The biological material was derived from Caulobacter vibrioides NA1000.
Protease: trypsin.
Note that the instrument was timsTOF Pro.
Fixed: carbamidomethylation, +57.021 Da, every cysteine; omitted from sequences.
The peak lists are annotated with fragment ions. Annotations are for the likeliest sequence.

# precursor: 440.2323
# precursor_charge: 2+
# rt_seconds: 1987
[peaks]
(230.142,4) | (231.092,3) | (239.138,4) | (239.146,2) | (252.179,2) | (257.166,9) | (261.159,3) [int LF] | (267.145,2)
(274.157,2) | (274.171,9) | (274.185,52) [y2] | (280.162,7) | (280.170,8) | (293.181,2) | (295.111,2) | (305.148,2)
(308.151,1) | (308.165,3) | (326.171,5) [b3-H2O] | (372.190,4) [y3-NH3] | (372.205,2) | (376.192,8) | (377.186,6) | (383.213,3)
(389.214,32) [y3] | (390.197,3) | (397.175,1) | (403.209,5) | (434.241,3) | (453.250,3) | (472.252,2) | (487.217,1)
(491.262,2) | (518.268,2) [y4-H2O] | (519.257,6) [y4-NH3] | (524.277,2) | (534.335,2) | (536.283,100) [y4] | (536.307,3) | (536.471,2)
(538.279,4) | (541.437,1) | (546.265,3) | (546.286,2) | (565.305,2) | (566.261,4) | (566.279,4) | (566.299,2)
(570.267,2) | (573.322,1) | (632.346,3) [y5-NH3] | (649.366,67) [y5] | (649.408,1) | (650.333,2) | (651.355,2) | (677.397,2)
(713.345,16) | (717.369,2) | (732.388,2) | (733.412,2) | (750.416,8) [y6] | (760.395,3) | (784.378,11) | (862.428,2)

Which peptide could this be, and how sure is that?
* ETLFDVR [99%]